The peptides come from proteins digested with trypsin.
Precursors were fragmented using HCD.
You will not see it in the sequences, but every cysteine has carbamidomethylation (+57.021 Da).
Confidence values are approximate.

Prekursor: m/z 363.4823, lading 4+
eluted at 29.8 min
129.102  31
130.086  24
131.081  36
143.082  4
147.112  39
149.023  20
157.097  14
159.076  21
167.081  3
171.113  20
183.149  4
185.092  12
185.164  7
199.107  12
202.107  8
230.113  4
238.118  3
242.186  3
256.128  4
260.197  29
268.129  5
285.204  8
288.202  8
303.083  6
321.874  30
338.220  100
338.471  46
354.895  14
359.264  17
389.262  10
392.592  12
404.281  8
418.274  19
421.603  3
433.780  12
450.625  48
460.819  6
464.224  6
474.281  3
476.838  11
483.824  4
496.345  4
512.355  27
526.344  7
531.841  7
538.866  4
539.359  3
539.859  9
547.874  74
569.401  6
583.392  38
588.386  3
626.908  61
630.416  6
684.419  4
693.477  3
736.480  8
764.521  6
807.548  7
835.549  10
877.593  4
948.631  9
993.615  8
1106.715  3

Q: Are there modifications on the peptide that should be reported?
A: Nope.

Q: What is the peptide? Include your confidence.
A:
* TPSAAAVRKPIVLK (prob. 99%)

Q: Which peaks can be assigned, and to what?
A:
y1	147.112
y2	260.197
y3	359.264
y5	569.401
y5++	285.204
y8++	476.838
y9++	512.355
y10++	547.874
y11++	583.392
y11+++	389.262
y12++	626.908
y12+++	418.274
y13+++	450.625
y13++++	338.220
b2	199.107
y1-H2O	129.102
y1-NH3	130.086
y2-H2O	242.186
y10-NH3++	539.359
b3-H2O	268.129
a2	171.113
internal SA-CO	131.081
internal AA	143.082
internal PS-CO	157.097
internal SA	159.076
internal PS-H2O	167.081
internal PS	185.092
internal SAA	230.113
internal PSA-H2O	238.118
internal PSA	256.128
y13++++ 13C	338.471